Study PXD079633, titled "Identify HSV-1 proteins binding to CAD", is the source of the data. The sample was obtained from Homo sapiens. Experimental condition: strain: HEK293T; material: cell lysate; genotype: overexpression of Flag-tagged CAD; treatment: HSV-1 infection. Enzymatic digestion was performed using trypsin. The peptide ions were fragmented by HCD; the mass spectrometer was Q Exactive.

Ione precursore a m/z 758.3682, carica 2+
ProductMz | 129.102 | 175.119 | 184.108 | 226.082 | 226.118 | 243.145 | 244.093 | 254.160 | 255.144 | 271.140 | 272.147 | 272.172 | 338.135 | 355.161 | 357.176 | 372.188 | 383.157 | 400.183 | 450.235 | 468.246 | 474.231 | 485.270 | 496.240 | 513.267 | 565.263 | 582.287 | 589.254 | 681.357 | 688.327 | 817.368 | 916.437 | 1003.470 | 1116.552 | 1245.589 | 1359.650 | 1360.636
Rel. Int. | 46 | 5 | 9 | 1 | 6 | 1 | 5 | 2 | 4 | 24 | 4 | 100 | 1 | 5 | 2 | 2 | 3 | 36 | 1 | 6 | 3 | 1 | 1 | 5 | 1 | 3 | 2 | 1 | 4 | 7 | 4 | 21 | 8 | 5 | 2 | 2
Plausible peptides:
* (+57.02)-VNEISVEVDSDPR [good]
Modifications: carbamidomethylation on the N-terminus; Formula: C62H102N18O26; Calculated mass: 1514.7213 Da; Precursor error: +0.4 ppm; Matched intensity: 89%; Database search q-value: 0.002; From protein: Multifunctional protein CAD (CAD, P27708); Taxon: Homo sapiens; Residues whose order the peaks leave open: S10-D11
Explained peaks:
- a1, 129.102
- y1, 175.119
- internal NE-H2O, 226.082
- a2, 243.145
- internal NE, 244.093
- y2-H2O, 254.160
- y2-NH3, 255.144
- b2, 271.140
- y2, 272.172
- internal NEI, 357.176
- a3, 372.188
- b3-NH3, 383.157
- b3, 400.183
- y4, 474.231
- a4, 485.270
- b4-NH3, 496.240
- b4, 513.267
- b5-H2O, 582.287
- y5, 589.254
- b6-H2O, 681.357
- y6, 688.327
- y7, 817.368
- y8, 916.437
- y9, 1003.470
- y10, 1116.552
- y11, 1245.589
- y12, 1359.650